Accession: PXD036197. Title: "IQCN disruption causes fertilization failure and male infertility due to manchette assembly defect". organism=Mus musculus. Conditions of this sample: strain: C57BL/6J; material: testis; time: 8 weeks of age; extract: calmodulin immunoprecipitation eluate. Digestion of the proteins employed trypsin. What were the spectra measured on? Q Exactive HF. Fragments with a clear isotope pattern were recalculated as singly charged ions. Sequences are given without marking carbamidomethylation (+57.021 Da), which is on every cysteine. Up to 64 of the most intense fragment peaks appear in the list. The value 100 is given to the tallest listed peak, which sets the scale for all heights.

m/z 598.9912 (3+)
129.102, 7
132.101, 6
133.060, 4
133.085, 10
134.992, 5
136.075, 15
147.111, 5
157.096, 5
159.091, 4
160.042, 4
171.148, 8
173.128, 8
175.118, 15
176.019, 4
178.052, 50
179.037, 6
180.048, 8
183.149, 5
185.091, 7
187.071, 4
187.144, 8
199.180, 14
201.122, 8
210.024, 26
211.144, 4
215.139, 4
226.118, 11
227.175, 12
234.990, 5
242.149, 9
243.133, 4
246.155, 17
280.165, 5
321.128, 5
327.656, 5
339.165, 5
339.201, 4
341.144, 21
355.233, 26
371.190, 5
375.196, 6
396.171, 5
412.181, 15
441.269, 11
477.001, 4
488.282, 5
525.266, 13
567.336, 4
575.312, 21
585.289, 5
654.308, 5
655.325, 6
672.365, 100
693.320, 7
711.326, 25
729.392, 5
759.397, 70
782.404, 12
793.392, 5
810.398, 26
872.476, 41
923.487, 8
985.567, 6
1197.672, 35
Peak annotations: 129.102 -> int GV-CO; 157.096 -> int GV; 173.128 -> int LS-CO; 175.118 -> y1; 185.091 -> int SP; 187.071 -> int DA; 199.180 -> int IL-CO; 201.122 -> int LS; 215.139 -> int LE-CO; 226.118 -> b2; 227.175 -> int IL; 243.133 -> int LE; 246.155 -> y2; 341.144 -> b3; 371.190 -> int ALEG; 375.196 -> y3; 412.181 -> b4; 488.282 -> y4; 525.266 -> b5; 575.312 -> y5; 654.308 -> b6; 672.365 -> y6; 693.320 -> b7-H2O; 711.326 -> b7; 759.397 -> y7; 782.404 -> a8; 810.398 -> b8; 872.476 -> y8; 923.487 -> b9; 985.567 -> y9
Peptide candidates:
* PQDALEGVILSPSLEAR | 0.99
Mods: none
Formula: C78H131N21O27
Precursor mass error: -0.3 ppm
Explained intensity: 62%
Bond coverage: 15 of 16
Precursor neutral mass: 1793.952 Da
Order taken from the database: P1-Q2